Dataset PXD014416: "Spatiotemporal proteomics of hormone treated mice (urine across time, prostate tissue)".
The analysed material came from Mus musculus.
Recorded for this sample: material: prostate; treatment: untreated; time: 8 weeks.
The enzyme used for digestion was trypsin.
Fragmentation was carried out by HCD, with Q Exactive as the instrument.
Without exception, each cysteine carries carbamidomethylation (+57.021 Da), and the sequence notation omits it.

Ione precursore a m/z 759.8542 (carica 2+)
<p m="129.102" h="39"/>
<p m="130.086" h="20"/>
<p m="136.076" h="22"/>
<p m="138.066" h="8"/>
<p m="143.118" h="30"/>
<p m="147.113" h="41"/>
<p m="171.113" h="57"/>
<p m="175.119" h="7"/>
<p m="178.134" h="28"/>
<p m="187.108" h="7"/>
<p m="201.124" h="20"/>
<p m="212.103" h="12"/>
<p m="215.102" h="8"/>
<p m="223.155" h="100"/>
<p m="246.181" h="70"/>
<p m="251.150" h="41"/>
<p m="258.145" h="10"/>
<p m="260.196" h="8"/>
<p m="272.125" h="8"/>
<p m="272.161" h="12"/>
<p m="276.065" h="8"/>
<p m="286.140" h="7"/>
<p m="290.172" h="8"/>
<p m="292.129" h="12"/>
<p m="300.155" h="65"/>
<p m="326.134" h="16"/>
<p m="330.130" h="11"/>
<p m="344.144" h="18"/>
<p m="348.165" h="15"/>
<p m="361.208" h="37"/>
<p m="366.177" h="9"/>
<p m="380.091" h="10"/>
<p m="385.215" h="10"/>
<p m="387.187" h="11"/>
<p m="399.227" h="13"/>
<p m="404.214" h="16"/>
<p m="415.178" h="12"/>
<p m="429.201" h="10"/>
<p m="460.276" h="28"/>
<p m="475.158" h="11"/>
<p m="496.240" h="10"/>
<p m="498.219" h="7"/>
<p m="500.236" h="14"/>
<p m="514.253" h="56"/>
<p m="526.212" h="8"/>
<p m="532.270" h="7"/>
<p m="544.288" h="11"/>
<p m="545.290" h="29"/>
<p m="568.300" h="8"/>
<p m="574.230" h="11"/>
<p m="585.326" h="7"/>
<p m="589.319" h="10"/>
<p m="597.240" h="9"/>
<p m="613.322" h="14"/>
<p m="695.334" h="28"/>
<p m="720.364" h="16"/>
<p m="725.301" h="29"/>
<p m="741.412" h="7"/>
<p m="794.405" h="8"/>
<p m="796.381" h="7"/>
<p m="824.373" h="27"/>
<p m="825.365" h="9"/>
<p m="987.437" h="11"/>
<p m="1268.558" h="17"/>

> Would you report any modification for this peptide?
Yes, methylation on E11.

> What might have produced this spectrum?
  HIDCAQVYQNE(me)K | 90%

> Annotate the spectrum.
mz,ion
223.16,a2
147.11,y1
251.15,b2
129.10,y1-H2O
725.30,b6
695.33,y5
824.37,b7
136.08,immonium Y
130.09,y1-NH3
1268.56,y10
404.21,y3
348.17,b3-H2O
292.13,internal YQ
272.16,y2-H2O
475.16,internal DCAQ
387.19,y3-NH3
987.44,b8
597.24,b5
366.18,b3
290.17,y2
526.21,b4
794.41,y6
276.07,internal DC
796.38,a7
532.27,y4

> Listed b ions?
b2, b3, b4, b5, b6, b7 and b8.